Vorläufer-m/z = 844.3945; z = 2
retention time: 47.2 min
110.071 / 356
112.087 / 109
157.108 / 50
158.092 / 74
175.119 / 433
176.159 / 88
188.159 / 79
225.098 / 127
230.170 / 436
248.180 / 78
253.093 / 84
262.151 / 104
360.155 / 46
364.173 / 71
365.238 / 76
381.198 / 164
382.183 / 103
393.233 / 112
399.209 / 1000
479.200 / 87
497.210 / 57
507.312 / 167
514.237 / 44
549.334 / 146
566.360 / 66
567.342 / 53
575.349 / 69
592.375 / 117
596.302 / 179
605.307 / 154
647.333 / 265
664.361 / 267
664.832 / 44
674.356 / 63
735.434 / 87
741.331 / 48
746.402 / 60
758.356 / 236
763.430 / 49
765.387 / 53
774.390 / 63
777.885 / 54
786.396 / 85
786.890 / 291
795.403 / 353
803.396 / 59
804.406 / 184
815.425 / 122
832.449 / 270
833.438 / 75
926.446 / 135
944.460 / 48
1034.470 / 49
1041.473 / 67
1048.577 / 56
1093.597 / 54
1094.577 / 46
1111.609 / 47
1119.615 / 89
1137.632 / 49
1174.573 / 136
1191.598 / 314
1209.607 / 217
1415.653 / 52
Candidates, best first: {"(+229.16)-YRDVS(+79.97)PFDHSR": "near certain, 99%"}
Molecular formula: C68[13C]4H108N20[15N]O24P | Precursor mass error: +1.6 ppm | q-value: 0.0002 | Source protein: Tyrosine-protein phosphatase non-receptor type 1 (PTPN1, P18031) | Residues: 46-56 | Residues the ladder does not order: P6-F7
Labelled peaks:
110.071	imm(H)
112.087	imm(R-NH3)
157.108	y1-H2O
158.092	y1-NH3
175.119	y1
225.098	int(HS)
230.170	intact tag
253.093	int(DH)
262.151	y2
360.155	int(PFD)
365.238	a1
381.198	y3-H2O
382.183	y3-NH3
393.233	b1
399.209	y3
497.210	y4-NH3
514.237	y4
549.334	b2
596.302	b8-H3PO4(2+)
647.333	b3-NH3
664.361	b3
664.832	b9-H3PO4(2+)
735.434	a4
741.331	y6-NH3
746.402	b4-NH3
758.356	y6
763.430	b4
795.403	precursor-H3PO4(2+)
832.449	b5-H3PO4
926.446	y8-H3PO4
1041.473	y9-H3PO4
1191.598	b8-H3PO4

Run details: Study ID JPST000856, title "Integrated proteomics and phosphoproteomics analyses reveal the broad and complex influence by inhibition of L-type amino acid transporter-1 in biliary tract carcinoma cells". Origin (species): Homo sapiens. For digestion, trypsin was used. Instrument = Q Exactive.